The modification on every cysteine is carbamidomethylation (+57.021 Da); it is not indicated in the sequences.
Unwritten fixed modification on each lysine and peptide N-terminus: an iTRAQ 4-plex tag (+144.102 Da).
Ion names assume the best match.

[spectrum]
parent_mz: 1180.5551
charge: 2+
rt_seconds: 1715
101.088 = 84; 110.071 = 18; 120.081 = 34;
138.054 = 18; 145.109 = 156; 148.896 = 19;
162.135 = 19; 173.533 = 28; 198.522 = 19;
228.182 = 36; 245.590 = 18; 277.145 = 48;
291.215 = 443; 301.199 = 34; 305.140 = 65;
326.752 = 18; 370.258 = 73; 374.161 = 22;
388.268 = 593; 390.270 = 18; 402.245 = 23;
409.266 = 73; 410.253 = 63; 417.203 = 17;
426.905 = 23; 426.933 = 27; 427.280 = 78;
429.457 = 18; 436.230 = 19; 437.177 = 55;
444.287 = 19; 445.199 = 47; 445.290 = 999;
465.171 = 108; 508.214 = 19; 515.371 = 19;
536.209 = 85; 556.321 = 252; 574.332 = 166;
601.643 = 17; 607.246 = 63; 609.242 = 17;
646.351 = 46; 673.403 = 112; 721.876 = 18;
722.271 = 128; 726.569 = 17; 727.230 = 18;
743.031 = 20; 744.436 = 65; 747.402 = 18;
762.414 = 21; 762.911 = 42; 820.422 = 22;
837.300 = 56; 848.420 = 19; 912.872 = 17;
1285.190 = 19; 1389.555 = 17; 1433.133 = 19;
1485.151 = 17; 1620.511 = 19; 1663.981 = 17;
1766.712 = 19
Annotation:
291.215  y1 +K
388.268  y2 +P
445.290  y3 +G
574.332  y4 +E
673.403  y5 +V
744.436  y6 +A
762.414  y11(2+)
305.140  b1 +C
465.171  b2 +C
536.209  b3 +A
607.246  b4 +A
722.271  b5 +D
837.300  b6 +D
370.258  y2-18
427.280  y3-18
556.321  y4-18
277.145  a1
437.177  a2
508.214  a3
402.245  KE internal
120.081  F immonium
145.109  cleaved tag
Hits:
- CCAADDKEACFAVEGPK: 99%
Theoretical neutral mass: 2359.0972 Da; Precursor error: -0.7 ppm; Matched intensity: 77%; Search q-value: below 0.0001; Protein's organism: Bos taurus

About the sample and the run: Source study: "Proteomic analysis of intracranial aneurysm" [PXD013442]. This one is from Homo sapiens. Peptides were generated by digestion with trypsin. Fragment spectra were generated by HCD and measured on LTQ Orbitrap.